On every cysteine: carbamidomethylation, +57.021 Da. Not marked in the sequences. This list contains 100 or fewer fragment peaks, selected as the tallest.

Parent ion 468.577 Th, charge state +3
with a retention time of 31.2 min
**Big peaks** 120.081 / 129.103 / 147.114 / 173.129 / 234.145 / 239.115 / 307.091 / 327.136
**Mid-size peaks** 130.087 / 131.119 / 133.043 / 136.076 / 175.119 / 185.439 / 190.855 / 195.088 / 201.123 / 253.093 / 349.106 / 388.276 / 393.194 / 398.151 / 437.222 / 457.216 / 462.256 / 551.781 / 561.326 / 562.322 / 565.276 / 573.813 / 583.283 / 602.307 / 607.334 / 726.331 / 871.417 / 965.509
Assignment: TVTHSGPYVDISK, 99%
Modifications: none; Molecular formula: C62H98N16O21; Cleavages seen: 8 of 12; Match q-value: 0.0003; Protein: DNA, SC111 (AO090701000336, Q2U8Q4); Location: 309-321; Organism: Aspergillus oryzae; Neutral mass: 1402.709 Da; Residues the ladder does not order: T1-V2, S5-G6, P7-Y8, D10-I11
Peak identities: 129.103 [y1-18]; 130.087 [y1-17]; 136.076 [immonium Y]; 147.114 [y1]; 173.129 [a2]; 201.123 [b2]; 234.145 [y2]; 239.115 [internal-TH]; 462.256 [y4]; 551.781 [y10^2+]; 561.326 [y5]; 565.276 [b6-18]; 583.283 [b6]; 602.307 [y11^2+]; 965.509 [y9]

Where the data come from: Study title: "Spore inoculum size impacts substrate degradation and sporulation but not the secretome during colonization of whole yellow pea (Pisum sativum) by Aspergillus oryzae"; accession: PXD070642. Species listed for the study: Lathyrus oleraceus and Aspergillus oryzae RIB40. Sample details: material: aqueous extract of colonized pea; time: 7 days; medium: whole yellow pea (solid-state fermentation). Digestion protease: trypsin. The mass spectrometer used for acquisition was Orbitrap Exploris 480.